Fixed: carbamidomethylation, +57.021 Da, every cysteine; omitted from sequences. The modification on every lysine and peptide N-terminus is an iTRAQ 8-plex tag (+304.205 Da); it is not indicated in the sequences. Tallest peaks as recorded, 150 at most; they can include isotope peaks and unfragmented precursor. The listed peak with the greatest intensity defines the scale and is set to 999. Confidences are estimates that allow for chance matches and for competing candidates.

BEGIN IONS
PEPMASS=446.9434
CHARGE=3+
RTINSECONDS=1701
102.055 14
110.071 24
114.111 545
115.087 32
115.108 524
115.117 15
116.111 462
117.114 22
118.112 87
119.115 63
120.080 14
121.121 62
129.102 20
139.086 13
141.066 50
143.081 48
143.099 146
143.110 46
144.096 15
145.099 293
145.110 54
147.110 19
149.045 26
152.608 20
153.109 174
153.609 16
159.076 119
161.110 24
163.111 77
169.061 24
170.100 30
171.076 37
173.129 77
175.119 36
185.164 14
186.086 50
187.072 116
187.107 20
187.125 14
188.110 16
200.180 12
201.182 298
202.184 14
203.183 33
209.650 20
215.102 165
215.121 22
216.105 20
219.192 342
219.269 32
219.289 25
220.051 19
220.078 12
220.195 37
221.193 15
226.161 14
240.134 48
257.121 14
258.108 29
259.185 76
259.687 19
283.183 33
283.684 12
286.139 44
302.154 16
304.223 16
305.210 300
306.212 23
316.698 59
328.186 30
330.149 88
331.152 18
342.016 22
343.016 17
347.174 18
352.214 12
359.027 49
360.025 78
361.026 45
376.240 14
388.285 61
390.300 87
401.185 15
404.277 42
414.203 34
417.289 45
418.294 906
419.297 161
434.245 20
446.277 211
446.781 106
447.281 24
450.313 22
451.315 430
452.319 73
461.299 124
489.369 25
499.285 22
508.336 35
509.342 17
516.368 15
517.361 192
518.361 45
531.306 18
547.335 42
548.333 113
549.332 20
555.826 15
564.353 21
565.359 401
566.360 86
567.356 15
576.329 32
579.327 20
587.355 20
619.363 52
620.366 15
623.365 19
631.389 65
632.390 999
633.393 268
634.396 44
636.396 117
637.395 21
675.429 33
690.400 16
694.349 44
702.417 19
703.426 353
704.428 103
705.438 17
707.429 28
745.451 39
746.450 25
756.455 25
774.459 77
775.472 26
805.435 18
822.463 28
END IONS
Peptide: LVDAANK, secure
Theoretical neutral mass: 1337.8128 Da | Explained intensity: 65% | Backbone bonds with an ion: 6 of 6 | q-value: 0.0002 | Protein: Glucosidase 2 subunit beta (C7M84_024554, A0A423U0N4) | Species: Penaeus vannamei | Residues the ladder does not order: none
Peak annotations:
m/z 632.390: b3
m/z 418.294: b1
m/z 114.111: reporter
m/z 115.108: reporter
m/z 116.111: reporter
m/z 451.315: y1
m/z 565.359: y2
m/z 703.426: b4
m/z 305.210: whole tag
m/z 633.393: b3 13C
m/z 517.361: b2
m/z 215.102: int VD
m/z 419.297: b1 13C
m/z 159.076: int DA-CO
m/z 636.396: y3
m/z 187.072: int DA
m/z 548.333: y2-NH3
m/z 704.428: b4 13C
m/z 118.112: reporter
m/z 390.300: a1
m/z 566.360: y2 13C
m/z 774.459: b5
m/z 452.319: y1 13C
m/z 119.115: reporter
m/z 121.121: reporter
m/z 619.363: y3-NH3
m/z 186.086: int AN
m/z 143.081: int AA
m/z 518.361: b2 13C
m/z 634.396: b3 13C2
m/z 286.139: int VDA
m/z 675.429: a4
m/z 283.183: y2++
m/z 115.087: int AA-CO
m/z 258.108: int DAA
m/z 707.429: y4
m/z 822.463: y5
m/z 756.455: b5-H2O
m/z 489.369: a2
m/z 306.212: whole tag 13C
m/z 117.114: reporter
m/z 637.395: y3 13C
m/z 187.107: int VD-CO
m/z 216.105: int VD 13C
m/z 549.332: y2-NH3 13C
m/z 805.435: y5-NH3
m/z 705.438: b4 13C2
m/z 690.400: y4-NH3
m/z 620.366: y3-NH3 13C
m/z 115.117: reporter
m/z 226.161: y1++
m/z 257.121: int AAN
m/z 283.684: y2++ 13C

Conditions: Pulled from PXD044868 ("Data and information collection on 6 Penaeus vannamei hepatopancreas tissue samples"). The analysed material came from Penaeus vannamei. Digestion enzyme: trypsin. Measurements were performed with Q Exactive HF as the instrument.